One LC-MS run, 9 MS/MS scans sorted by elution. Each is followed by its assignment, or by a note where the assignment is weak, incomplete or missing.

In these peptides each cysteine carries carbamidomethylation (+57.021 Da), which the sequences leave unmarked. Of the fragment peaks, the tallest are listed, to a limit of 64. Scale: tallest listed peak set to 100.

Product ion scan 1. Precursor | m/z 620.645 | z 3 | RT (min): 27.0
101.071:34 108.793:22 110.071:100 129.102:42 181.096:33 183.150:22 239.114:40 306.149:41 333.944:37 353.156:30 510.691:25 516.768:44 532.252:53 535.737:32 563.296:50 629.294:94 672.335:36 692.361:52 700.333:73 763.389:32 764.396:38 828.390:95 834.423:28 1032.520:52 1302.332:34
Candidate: REQASGAQPTAASAAASSAK [high, 90%]
Chemical formula: C74H126N26O30; Backbone bonds with an ion: 6 of 19; Protein match: Protein Jumonji (Jarid2, Q62315)
Peak labels:
101.071 34 imm. Q
108.793 22 unassigned
110.071 100 unassigned
129.102 42 y1-H2O
181.096 33 unassigned
183.150 22 unassigned
239.114 40 unassigned
306.149 41 b6-H2O^2
333.944 37 unassigned
353.156 30 unassigned
510.691 25 unassigned
516.768 44 y12^2
532.252 53 unassigned
535.737 32 unassigned
563.296 50 unassigned
629.294 94 b6
672.335 36 a7
692.361 52 y8
700.333 73 b7
763.389 32 y9
764.396 38 unassigned
828.390 95 b8
834.423 28 y10
1032.520 52 y12
1302.332 34 unassigned

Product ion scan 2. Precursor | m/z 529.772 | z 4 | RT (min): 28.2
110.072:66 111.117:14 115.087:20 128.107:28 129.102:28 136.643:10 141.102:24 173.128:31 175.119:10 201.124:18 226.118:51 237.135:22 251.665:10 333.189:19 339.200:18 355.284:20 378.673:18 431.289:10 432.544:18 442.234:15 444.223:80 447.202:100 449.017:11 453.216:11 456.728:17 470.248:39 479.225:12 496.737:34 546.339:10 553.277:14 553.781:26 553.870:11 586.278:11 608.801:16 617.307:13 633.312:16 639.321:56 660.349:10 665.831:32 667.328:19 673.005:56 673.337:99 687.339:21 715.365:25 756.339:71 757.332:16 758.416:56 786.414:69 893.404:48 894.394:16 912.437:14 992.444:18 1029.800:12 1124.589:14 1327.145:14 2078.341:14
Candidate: VTSRPSSAPQIVHGNDHASR [very high, 99%]
Chemical formula: C87H142N32O30; Backbone bonds with an ion: 12 of 19; Protein match: Guanine nucleotide-binding protein-like 3-like protein (Gnl3l, Q6PGG6)
Peak labels:
110.072 66 imm. H
111.117 14 unassigned
115.087 20 unassigned
128.107 28 unassigned
129.102 28 unassigned
136.643 10 unassigned
141.102 24 unassigned
173.128 31 a2
175.119 10 y1
201.124 18 b2
226.118 51 internal PQ
237.135 22 internal VH
251.665 10 unassigned
333.189 19 y3
339.200 18 internal PQI
355.284 20 unassigned
378.673 18 y7^2
431.289 10 unassigned
432.544 18 unassigned
442.234 15 b9^2
444.223 80 y12^3
447.202 100 y8^2
449.017 11 unassigned
453.216 11 y4-NH3
456.728 17 unassigned
470.248 39 y4
479.225 12 unassigned
496.737 34 y9^2
546.339 10 unassigned
553.277 14 y10^2
553.781 26 unassigned
553.870 11 unassigned
586.278 11 unassigned
608.801 16 y11-NH3^2
617.307 13 y11^2
633.312 16 unassigned
639.321 56 y18^3
660.349 10 unassigned
665.831 32 y12^2
667.328 19 unassigned
673.005 56 y19^3
673.337 99 y19^3 iso1
687.339 21 unassigned
715.365 25 b7
756.339 71 y7
757.332 16 unassigned
758.416 56 a8
786.414 69 b8
893.404 48 y8
894.394 16 unassigned
912.437 14 unassigned
992.444 18 unassigned
1029.800 12 unassigned
1124.589 14 unassigned
1327.145 14 unassigned
2078.341 14 unassigned

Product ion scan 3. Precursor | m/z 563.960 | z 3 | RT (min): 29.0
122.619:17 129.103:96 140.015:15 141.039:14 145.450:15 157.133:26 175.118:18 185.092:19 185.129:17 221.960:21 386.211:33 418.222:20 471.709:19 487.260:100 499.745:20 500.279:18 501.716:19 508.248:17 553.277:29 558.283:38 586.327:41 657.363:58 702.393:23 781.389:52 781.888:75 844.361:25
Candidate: KGYRPENSTAVTGGPR [high, 90%]
Chemical formula: C71H116N24O24; Backbone bonds with an ion: 6 of 15; Protein match: Activating signal cointegrator 1 complex subunit 2 (Ascc2, Q91WR3)
Peak labels:
122.619 17 unassigned
129.103 96 unassigned
140.015 15 unassigned
141.039 14 unassigned
145.450 15 unassigned
157.133 26 unassigned
175.118 18 y1
185.092 19 unassigned
185.129 17 unassigned
221.960 21 unassigned
386.211 33 y4
418.222 20 unassigned
471.709 19 unassigned
487.260 100 y5
499.745 20 unassigned
500.279 18 unassigned
501.716 19 unassigned
508.248 17 b9-H2O^2
553.277 29 unassigned
558.283 38 precursor-NH3^3
586.327 41 y6
657.363 58 y7
702.393 23 unassigned
781.389 52 y15^2
781.888 75 y15^2 iso1
844.361 25 unassigned

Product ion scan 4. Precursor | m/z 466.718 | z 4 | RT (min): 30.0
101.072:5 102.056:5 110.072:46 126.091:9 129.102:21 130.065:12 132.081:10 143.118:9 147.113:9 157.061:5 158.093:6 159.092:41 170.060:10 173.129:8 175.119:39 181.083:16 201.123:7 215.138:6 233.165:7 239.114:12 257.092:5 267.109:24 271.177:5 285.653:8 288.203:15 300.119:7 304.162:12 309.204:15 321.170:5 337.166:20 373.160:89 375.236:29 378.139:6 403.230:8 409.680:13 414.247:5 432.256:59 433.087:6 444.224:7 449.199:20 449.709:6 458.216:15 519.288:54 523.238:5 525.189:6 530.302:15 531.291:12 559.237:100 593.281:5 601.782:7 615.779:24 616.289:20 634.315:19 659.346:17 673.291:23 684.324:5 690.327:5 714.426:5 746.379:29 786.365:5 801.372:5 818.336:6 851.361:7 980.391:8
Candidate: HEEEHRPSDLDSGSIR [very high, 99%]
Chemical formula: C75H118N26O30; Backbone bonds with an ion: 10 of 15; Protein match: Ubiquitin carboxyl-terminal hydrolase 26 (Usp26, Q99MX1)
Peak labels:
101.072 5 unassigned
102.056 5 imm. E
110.072 46 imm. H
126.091 9 unassigned
129.102 21 unassigned
130.065 12 unassigned
132.081 10 unassigned
143.118 9 unassigned
147.113 9 unassigned
157.061 5 unassigned
158.093 6 y1-NH3
159.092 41 unassigned
170.060 10 unassigned
173.129 8 internal SI-CO
175.119 39 y1
181.083 16 unassigned
201.123 7 internal SI
215.138 6 unassigned
233.165 7 unassigned
239.114 12 a2
257.092 5 unassigned
267.109 24 b2
271.177 5 y2-NH3
285.653 8 unassigned
288.203 15 y2
300.119 7 internal PSD
304.162 12 unassigned
309.204 15 unassigned
321.170 5 unassigned
337.166 20 unassigned
373.160 89 b9^3
375.236 29 y3
378.139 6 b3-H2O
403.230 8 unassigned
409.680 13 b6^2
414.247 5 y4-H2O
432.256 59 y4
433.087 6 unassigned
444.224 7 unassigned
449.199 20 b11^3
449.709 6 unassigned
458.216 15 unassigned
519.288 54 y5
523.238 5 unassigned
525.189 6 b4
530.302 15 unassigned
531.291 12 unassigned
559.237 100 b9^2
593.281 5 unassigned
601.782 7 unassigned
615.779 24 b10^2
616.289 20 unassigned
634.315 19 y6
659.346 17 unassigned
673.291 23 b11^2
684.324 5 unassigned
690.327 5 unassigned
714.426 5 unassigned
746.379 29 unassigned
786.365 5 unassigned
801.372 5 unassigned
818.336 6 unassigned
851.361 7 unassigned
980.391 8 unassigned

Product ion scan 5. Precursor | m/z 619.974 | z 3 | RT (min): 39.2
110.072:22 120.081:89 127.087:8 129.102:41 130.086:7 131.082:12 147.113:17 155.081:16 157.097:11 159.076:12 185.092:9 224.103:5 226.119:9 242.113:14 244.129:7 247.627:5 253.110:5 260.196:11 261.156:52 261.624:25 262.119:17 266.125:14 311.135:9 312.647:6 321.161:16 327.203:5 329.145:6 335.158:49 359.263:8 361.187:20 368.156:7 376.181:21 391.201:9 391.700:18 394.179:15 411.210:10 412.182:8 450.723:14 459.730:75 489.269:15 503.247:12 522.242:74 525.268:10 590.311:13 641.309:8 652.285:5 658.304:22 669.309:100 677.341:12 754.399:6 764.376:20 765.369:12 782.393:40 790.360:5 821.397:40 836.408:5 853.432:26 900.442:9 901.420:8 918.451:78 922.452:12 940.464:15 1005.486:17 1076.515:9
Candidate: HQQQFLASPGSSTIDNK [very high, 99%]
Chemical formula: C79H124N24O28; Backbone bonds with an ion: 15 of 16; Protein match: Exportin-4 (Xpo4, Q9ESJ0)
Peak labels:
110.072 22 imm. H
120.081 89 imm. F
127.087 8 internal PG-CO
129.102 41 y1-H2O
130.086 7 y1-NH3
131.082 12 y2^2
147.113 17 y1
155.081 16 internal PG
157.097 11 internal SP-CO
159.076 12 internal AS
185.092 9 internal SP
224.103 5 internal SPG-H2O
226.119 9 unassigned
242.113 14 internal SPG
244.129 7 y2-NH3
247.627 5 unassigned
253.110 5 b4-NH3^2
260.196 11 unassigned
261.156 52 y2
261.624 25 b4^2
262.119 17 unassigned
266.125 14 b2
311.135 9 unassigned
312.647 6 unassigned
321.161 16 unassigned
327.203 5 unassigned
329.145 6 internal SPGS
335.158 49 b5^2
359.263 8 unassigned
361.187 20 unassigned
368.156 7 unassigned
376.181 21 y3
391.201 9 unassigned
391.700 18 b6^2
394.179 15 b3
411.210 10 unassigned
412.182 8 unassigned
450.723 14 y9-H2O^2
459.730 75 y9^2
489.269 15 y4
503.247 12 y10^2
522.242 74 b4
525.268 10 unassigned
590.311 13 y5
641.309 8 unassigned
652.285 5 b5-NH3
658.304 22 unassigned
669.309 100 b5
677.341 12 y6
754.399 6 a6
764.376 20 y7
765.369 12 b6-NH3
782.393 40 b6
790.360 5 unassigned
821.397 40 y8
836.408 5 b7-NH3
853.432 26 b7
900.442 9 y9-H2O
901.420 8 y9-NH3
918.451 78 y9
922.452 12 b8-H2O
940.464 15 b8
1005.486 17 y10
1076.515 9 y11

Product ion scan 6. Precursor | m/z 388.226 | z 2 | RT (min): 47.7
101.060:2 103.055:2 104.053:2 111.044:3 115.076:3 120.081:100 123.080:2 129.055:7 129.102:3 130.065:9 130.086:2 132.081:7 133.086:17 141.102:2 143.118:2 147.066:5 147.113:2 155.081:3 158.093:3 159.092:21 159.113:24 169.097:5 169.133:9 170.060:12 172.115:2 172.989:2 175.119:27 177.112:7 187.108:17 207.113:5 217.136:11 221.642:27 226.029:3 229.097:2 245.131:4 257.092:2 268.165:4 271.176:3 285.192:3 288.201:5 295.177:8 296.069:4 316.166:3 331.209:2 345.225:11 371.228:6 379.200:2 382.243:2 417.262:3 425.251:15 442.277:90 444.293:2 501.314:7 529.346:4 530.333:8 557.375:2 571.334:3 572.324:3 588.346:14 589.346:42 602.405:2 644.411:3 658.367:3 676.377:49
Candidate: VSFPGLR [very high, 99%]
Chemical formula: C36H58N10O9; Backbone bonds with an ion: 6 of 6; Protein match: Epiplakin (Eppk1, Q8R0W0)
Peak labels:
101.060 2 unassigned
103.055 2 unassigned
104.053 2 unassigned
111.044 3 unassigned
115.076 3 unassigned
120.081 100 imm. F
123.080 2 unassigned
129.055 7 unassigned
129.102 3 unassigned
130.065 9 unassigned
130.086 2 unassigned
132.081 7 unassigned
133.086 17 unassigned
141.102 2 unassigned
143.118 2 unassigned
147.066 5 unassigned
147.113 2 unassigned
155.081 3 internal PG
158.093 3 y1-NH3
159.092 21 unassigned
159.113 24 a2
169.097 5 b2-H2O
169.133 9 unassigned
170.060 12 unassigned
172.115 2 unassigned
172.989 2 unassigned
175.119 27 y1
177.112 7 unassigned
187.108 17 b2
207.113 5 unassigned
217.136 11 unassigned
221.642 27 y4^2
226.029 3 unassigned
229.097 2 unassigned
245.131 4 internal FP
257.092 2 unassigned
268.165 4 internal PGL
271.176 3 y2-NH3
285.192 3 unassigned
288.201 5 y2
295.177 8 y5^2
296.069 4 unassigned
316.166 3 b3-H2O
331.209 2 unassigned
345.225 11 y3
371.228 6 unassigned
379.200 2 unassigned
382.243 2 unassigned
417.262 3 unassigned
425.251 15 y4-NH3
442.277 90 y4
444.293 2 unassigned
501.314 7 unassigned
529.346 4 unassigned
530.333 8 unassigned
557.375 2 unassigned
571.334 3 unassigned
572.324 3 y5-NH3
588.346 14 unassigned
589.346 42 y5
602.405 2 unassigned
644.411 3 unassigned
658.367 3 y6-H2O
676.377 49 y6

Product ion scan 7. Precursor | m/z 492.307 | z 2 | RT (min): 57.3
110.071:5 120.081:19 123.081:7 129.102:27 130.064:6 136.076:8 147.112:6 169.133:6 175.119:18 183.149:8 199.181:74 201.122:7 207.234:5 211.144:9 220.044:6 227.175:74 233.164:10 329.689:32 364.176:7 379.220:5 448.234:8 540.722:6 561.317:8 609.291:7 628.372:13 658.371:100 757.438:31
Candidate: LIVPLLCR [very high, 99%]
Chemical formula: C45H82N12O10S; Backbone bonds with an ion: 5 of 7; Protein match: S1 RNA-binding domain-containing protein 1 (Srbd1, Q497V5)
Peak labels:
110.071 5 unassigned
120.081 19 unassigned
123.081 7 unassigned
129.102 27 unassigned
130.064 6 unassigned
136.076 8 unassigned
147.112 6 unassigned
169.133 6 unassigned
175.119 18 y1
183.149 8 internal PL-CO
199.181 74 a2
201.122 7 unassigned
207.234 5 unassigned
211.144 9 internal PL
220.044 6 unassigned
227.175 74 b2
233.164 10 unassigned
329.689 32 y5^2
364.176 7 unassigned
379.220 5 y6^2
448.234 8 y3
540.722 6 unassigned
561.317 8 y4
609.291 7 unassigned
628.372 13 unassigned
658.371 100 y5
757.438 31 y6

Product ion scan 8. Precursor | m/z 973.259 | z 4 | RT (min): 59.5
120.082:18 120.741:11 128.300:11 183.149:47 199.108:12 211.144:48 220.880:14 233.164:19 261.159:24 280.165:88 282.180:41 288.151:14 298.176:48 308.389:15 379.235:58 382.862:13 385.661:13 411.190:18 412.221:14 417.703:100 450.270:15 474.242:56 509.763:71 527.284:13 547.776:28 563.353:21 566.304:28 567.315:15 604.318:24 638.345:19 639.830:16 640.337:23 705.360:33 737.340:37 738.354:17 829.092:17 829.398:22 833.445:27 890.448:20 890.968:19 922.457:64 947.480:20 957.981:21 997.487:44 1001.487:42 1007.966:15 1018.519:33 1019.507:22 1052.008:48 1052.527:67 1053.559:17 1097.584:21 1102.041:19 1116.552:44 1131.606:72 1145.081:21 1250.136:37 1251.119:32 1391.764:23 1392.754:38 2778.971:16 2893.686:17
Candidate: IFPPESSAPAPLALPLSVTSAPTAVNSSAPADKPLSNM[Oxidation]K [high, 90%]
Chemical formula: C173H281N43O56S; Backbone bonds with an ion: 14 of 38; Protein match: Poly [ADP-ribose] polymerase (Parp1, Q921K2)
Peak labels:
120.082 18 imm. F
120.741 11 unassigned
128.300 11 unassigned
183.149 47 unassigned
199.108 12 unassigned
211.144 48 unassigned
220.880 14 unassigned
233.164 19 a2
261.159 24 b2
280.165 88 unassigned
282.180 41 internal APL
288.151 14 internal SVT
298.176 48 unassigned
308.389 15 unassigned
379.235 58 unassigned
382.862 13 unassigned
385.661 13 unassigned
411.190 18 unassigned
412.221 14 unassigned
417.703 100 unassigned
450.270 15 internal PAPLA
474.242 56 unassigned
509.763 71 unassigned
527.284 13 unassigned
547.776 28 unassigned
563.353 21 internal PAPLAL
566.304 28 b5-H2O
567.315 15 unassigned
604.318 24 unassigned
638.345 19 unassigned
639.830 16 unassigned
640.337 23 unassigned
705.360 33 y6
737.340 37 unassigned
738.354 17 y14^2
829.092 17 unassigned
829.398 22 b8
833.445 27 y7
890.448 20 unassigned
890.968 19 unassigned
922.457 64 y18^2
947.480 20 unassigned
957.981 21 y19^2
997.487 44 b10
1001.487 42 y20^2
1007.966 15 unassigned
1018.519 33 unassigned
1019.507 22 y9
1052.008 48 y21^2
1052.527 67 unassigned
1053.559 17 unassigned
1097.584 21 unassigned
1102.041 19 unassigned
1116.552 44 y10
1131.606 72 unassigned
1145.081 21 y23^2
1250.136 37 y25^2
1251.119 32 unassigned
1391.764 23 b14
1392.754 38 unassigned
2778.971 16 unassigned
2893.686 17 unassigned

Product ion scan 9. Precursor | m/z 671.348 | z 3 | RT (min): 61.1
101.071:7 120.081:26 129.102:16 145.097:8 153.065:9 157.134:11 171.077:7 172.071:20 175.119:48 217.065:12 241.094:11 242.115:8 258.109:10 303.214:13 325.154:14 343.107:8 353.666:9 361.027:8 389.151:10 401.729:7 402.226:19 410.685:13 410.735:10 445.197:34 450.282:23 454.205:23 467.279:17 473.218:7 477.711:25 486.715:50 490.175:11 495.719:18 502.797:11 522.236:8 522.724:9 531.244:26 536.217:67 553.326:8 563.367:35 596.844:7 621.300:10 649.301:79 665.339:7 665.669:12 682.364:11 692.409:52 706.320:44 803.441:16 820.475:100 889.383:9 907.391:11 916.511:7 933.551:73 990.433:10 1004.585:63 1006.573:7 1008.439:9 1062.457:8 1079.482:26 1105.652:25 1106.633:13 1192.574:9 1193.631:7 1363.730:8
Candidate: QLEPEFYTALFQEVGLK [moderate, 80%]; alternatively QLEPEFYTALQFEVGLK [very low, 10%]
The order of two neighbouring residues is in doubt.
Peak labels for the first candidate:
101.071 7 a1
120.081 26 imm. F
129.102 16 y1-H2O
145.097 8 unassigned
153.065 9 unassigned
157.134 11 unassigned
171.077 7 unassigned
172.071 20 unassigned
175.119 48 unassigned
217.065 12 unassigned
241.094 11 unassigned
242.115 8 unassigned
258.109 10 unassigned
303.214 13 unassigned
325.154 14 unassigned
343.107 8 unassigned
353.666 9 unassigned
361.027 8 unassigned
389.151 10 unassigned
401.729 7 y7-H2O^2
402.226 19 y7-NH3^2
410.685 13 unassigned
410.735 10 y7^2
445.197 34 unassigned
450.282 23 unassigned
454.205 23 unassigned
467.279 17 y8^2
473.218 7 unassigned
477.711 25 unassigned
486.715 50 unassigned
490.175 11 unassigned
495.719 18 unassigned
502.797 11 y9^2
522.236 8 unassigned
522.724 9 unassigned
531.244 26 unassigned
536.217 67 unassigned
553.326 8 y10^2
563.367 35 unassigned
596.844 7 unassigned
621.300 10 unassigned
649.301 79 unassigned
665.339 7 unassigned
665.669 12 unassigned
682.364 11 unassigned
692.409 52 unassigned
706.320 44 unassigned
803.441 16 y7-NH3
820.475 100 y7
889.383 9 unassigned
907.391 11 unassigned
916.511 7 y8-NH3
933.551 73 y8
990.433 10 unassigned
1004.585 63 y9
1006.573 7 unassigned
1008.439 9 unassigned
1062.457 8 unassigned
1079.482 26 unassigned
1105.652 25 unassigned
1106.633 13 unassigned
1192.574 9 unassigned
1193.631 7 unassigned
1363.730 8 unassigned

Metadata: Material from Mus musculus was analysed. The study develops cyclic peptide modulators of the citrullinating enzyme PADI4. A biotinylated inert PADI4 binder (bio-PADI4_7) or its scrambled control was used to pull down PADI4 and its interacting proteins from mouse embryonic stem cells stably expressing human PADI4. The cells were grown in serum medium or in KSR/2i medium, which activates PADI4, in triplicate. Sample conditions: strain: E14 mouse embryonic stem cells; material: cell lysate; genotype: stable expression of human PADI4; extract: cyclic peptide pull-down. The protease here was trypsin. The fragmentation method was HCD, and the measurements were made on Q Exactive.